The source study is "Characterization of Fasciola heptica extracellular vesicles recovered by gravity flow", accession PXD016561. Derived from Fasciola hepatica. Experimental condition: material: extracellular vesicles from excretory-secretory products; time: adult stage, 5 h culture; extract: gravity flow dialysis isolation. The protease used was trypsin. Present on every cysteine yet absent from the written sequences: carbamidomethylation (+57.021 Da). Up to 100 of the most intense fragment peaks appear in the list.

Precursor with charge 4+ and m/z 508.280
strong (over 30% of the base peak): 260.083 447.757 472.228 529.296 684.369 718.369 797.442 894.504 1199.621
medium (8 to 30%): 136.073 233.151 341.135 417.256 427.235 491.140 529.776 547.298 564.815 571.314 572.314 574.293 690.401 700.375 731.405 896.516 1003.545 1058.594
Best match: LVSDGVFLAAYPLHELSAK
Chance of being right: 99%
Elemental formula: C95H148N22O27; Monoisotopic mass: 2029.0884 Da; Share of listed intensity explained: 57%; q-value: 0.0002; Protein: Anoctamin (D915_000900, A0A4E0S3V9); Residues: 315-333; Precursor neutral mass: 2029.091 Da; Residues whose order the peaks leave open: L1-V6, E15-K19
Fragment assignments: 547.30 (y5), 684.37 (y6), 797.44 (y7), 894.50 (y8), 447.76 (y8++), 529.30 (y9++), 564.82 (y10++), 1199.62 (y11), 571.31 (b6), 718.37 (b7), 700.38 (b7-H2O), 136.07 (Y immonium)